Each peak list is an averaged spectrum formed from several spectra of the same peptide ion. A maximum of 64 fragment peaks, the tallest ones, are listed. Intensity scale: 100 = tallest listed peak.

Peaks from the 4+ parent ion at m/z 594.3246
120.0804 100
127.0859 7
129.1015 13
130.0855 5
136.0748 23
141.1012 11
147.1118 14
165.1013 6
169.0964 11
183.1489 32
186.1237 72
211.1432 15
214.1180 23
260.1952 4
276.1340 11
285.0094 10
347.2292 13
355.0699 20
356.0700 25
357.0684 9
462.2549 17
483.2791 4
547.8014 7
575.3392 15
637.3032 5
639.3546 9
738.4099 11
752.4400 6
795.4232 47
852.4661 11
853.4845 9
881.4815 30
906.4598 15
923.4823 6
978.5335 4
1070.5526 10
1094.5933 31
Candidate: NVGTRPINLEPIFQGYIDSLK 0.99
PTMs: none | Formula: C108H172N28O32 | Bond coverage: 12 of 20 | Source protein: Keratin, type II cytoskeletal 2 epidermal (KRT2, P35908) | Order taken from the database: N1-V2, G3-N8, P11-I12, G15-Y16
Peaks accounted for:
120.0804	Imm-F
129.1015	y1-H2O
130.0855	y1-NH3
136.0748	Imm-Y
147.1118	y1
183.1489	internal-PI-CO
186.1237	a2
211.1432	internal-PI
214.1180	b2
260.1952	y2
276.1340	internal-FQ
347.2292	y3
462.2549	y4
483.2791	b9^2+
547.8014	b10^2+
575.3392	y5
795.4232	y7
852.4661	b8
906.4598	y8-NH3
923.4823	y8
1070.5526	y9
1094.5933	b10

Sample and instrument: Origin (species): Homo sapiens. The spectra were recorded with HCD fragmentation.